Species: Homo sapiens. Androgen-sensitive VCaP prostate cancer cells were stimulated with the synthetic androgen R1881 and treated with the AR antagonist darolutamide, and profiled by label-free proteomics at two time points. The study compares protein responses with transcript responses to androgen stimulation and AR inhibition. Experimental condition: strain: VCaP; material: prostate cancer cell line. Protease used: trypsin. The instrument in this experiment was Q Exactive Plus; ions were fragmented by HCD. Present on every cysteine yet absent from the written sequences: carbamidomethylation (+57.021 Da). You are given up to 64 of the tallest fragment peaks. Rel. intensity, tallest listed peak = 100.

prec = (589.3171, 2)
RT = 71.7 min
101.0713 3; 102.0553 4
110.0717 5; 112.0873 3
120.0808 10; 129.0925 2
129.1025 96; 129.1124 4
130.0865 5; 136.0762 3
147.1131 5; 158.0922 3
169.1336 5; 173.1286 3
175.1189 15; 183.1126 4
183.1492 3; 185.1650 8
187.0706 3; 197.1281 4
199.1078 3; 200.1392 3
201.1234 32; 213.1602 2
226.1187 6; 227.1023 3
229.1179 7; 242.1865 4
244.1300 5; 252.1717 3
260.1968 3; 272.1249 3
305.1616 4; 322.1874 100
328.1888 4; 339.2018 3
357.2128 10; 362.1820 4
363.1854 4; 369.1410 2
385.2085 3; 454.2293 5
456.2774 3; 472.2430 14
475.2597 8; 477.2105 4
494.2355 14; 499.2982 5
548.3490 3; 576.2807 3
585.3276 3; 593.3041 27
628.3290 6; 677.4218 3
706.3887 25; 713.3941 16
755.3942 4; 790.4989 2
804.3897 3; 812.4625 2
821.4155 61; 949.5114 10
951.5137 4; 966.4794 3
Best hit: DLKDIVGDFR
Confidence in the match: very strong, 99%
Mods: none
Molecular formula: C52H84N14O17
Precursor error: +4.9 ppm
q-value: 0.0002
Protein match: Mitochondrial enolase superfamily member 1 (ENOSF1, Q7L5Y1)
Residues: 80-89
Neutral mass: 1176.620 Da
Peak annotations:
  112.0873 imm(R-NH3)
  120.0808 imm(F)
  129.1124 imm(R)
  158.0922 y1-NH3
  175.1189 y1
  185.1650 int. IV-CO
  201.1234 a2
  213.1602 int. IV
  229.1179 b2
  242.1865 int. LK
  244.1300 int. KD
  272.1249 int. VGD
  305.1616 y2-NH3
  322.1874 y2
  328.1888 int. DIV
  339.2018 b3-H2O
  357.2128 b3
  385.2085 int. DIVG
  454.2293 b4-H2O
  472.2430 b4
  475.2597 y8²⁺
  477.2105 y4-NH3
  494.2355 y4
  576.2807 y5-NH3
  585.3276 b5
  593.3041 y5
  706.3887 y6
  804.3897 y7-NH3
  821.4155 y7
  949.5114 y8